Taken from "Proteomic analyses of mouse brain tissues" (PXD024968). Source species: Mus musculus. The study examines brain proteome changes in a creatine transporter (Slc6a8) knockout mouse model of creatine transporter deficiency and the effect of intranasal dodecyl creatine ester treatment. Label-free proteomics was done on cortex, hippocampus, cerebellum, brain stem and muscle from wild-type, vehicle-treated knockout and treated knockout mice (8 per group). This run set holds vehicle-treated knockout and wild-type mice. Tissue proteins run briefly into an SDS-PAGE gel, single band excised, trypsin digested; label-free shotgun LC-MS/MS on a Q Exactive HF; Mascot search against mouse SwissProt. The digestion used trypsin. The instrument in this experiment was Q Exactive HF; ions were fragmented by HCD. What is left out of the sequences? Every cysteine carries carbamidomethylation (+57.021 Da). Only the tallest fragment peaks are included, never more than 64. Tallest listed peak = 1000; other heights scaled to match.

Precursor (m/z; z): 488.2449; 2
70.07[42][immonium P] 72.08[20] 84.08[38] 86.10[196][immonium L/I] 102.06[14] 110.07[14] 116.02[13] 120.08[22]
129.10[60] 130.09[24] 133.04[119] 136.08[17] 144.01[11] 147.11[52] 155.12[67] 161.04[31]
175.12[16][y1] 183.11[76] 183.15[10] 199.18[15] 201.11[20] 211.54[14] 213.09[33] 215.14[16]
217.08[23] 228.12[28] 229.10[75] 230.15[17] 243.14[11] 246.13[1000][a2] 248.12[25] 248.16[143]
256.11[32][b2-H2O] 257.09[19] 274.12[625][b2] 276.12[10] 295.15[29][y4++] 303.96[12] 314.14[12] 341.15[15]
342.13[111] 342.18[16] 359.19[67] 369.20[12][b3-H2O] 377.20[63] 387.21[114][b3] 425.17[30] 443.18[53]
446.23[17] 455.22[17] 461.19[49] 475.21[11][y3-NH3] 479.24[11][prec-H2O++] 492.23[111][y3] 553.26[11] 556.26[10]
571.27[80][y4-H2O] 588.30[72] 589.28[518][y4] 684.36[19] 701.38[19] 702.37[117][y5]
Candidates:
  SWIPWMR (0.70)